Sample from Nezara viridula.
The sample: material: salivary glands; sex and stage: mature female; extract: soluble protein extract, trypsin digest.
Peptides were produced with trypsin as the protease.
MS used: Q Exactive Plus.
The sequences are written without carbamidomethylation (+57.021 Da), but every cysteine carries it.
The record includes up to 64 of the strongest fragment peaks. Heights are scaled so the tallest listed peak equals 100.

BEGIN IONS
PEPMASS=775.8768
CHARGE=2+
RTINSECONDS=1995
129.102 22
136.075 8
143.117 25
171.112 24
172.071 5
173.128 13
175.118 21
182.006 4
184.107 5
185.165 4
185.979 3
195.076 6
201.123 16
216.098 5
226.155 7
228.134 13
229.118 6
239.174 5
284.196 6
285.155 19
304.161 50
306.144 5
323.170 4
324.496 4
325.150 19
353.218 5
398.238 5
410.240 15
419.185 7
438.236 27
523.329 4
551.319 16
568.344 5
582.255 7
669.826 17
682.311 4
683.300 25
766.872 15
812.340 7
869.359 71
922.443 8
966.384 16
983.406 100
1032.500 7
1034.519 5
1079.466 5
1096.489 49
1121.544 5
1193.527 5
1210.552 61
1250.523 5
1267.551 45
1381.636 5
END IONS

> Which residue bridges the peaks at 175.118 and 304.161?
A difference of 129.043 is observed; it matches glutamate (E), residue mass 129.043.

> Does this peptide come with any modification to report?
The answer is no.

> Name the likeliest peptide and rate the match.
  GLLGNLNGETYDER, 0.99

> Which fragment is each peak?
immonium Y at 136.075; a2 at 143.117; b2 at 171.112; internal GN at 172.071; y1 at 175.118; internal NL at 228.134; b3 at 284.196; internal LGN at 285.155; y2 at 304.161; internal LLGN at 398.238; y3 at 419.185; b5-17 at 438.236; b6-17 at 551.319; b6 at 568.344; y4 at 582.255; y12-17^2 at 682.311; y5 at 683.300; prec-18^2 at 766.872; y6 at 812.340; y7 at 869.359; y8-17 at 966.384; y8 at 983.406; y9-17 at 1079.466; y9 at 1096.489; y11-17 at 1250.523; y11 at 1267.551

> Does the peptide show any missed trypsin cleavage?
No, none.